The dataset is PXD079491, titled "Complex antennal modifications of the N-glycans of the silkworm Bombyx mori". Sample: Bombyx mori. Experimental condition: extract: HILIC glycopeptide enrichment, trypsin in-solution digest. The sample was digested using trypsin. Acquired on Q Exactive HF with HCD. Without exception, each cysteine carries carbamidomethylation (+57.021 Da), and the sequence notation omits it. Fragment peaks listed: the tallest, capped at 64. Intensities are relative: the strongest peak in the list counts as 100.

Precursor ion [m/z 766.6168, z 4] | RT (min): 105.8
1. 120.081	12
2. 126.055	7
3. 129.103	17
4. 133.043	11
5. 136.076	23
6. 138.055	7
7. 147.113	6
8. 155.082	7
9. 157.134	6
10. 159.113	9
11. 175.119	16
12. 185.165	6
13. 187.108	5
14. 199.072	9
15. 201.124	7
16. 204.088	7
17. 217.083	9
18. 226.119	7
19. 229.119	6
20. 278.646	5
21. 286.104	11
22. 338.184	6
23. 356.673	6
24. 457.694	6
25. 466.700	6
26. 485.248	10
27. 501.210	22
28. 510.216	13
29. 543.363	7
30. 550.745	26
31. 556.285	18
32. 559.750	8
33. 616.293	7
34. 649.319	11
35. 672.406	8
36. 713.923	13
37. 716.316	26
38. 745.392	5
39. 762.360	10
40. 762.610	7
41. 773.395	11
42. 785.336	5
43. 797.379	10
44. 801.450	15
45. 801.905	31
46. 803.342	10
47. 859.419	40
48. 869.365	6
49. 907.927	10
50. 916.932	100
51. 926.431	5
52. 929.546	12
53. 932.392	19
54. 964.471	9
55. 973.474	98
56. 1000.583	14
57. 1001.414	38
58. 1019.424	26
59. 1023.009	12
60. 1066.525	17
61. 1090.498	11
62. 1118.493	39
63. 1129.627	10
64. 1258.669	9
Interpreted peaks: y1 175.12 | y5 543.36 | y6 672.41 | y7 801.45 | y8 929.55 | y9 1000.58 | y10 1129.63 | y11 1258.67 | y14(2+) 773.40 | y15(2+) 801.91 | y16(2+) 859.42 | y17(2+) 916.93 | y18(2+) 973.47 | y18(3+) 649.32 | y19(2+) 1023.01 | y20(2+) 1066.53 | b4 485.25 | b5 556.29 | b5(2+) 278.65 | b6 716.32 | b7 803.34 | b8 932.39 | b8(2+) 466.70 | b9 1019.42 | b9(2+) 510.22 | b10 1118.49 | b10(2+) 559.75 | b11(2+) 616.29 | y17-H2O(2+) 907.93 | y18-H2O(2+) 964.47 | b7-H2O 785.34 | b8-H2O(2+) 457.69 | b9-H2O 1001.41 | b9-H2O(2+) 501.21 | b10-H2O(2+) 550.75 | a10 1090.50 | prec-NH3(4+) 762.36 | internal SV-CO 159.11 | internal SV 187.11 | internal SE-H2O 199.07 | internal ID-CO 201.12 | internal SE 217.08 | internal ID 229.12 | immonium C(cam) 133.04 | prec-NH3(4+) 13C 762.61
Top hit: RAEQACSESVIDDGGTEEEAKEEAAIIR
Confidence: 99%
Modified residues: only the fixed ones
Calculated monoisotopic mass: 3062.4099 Da
Precursor error: +9.2 ppm
Intensity explained: 83%
Bond coverage: 19 of 27
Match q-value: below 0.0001
Protein: Signal recognition particle subunit SRP72 (A0A8R2M5E1)
Species: Bombyx mori
Neutral mass: 3062.438 Da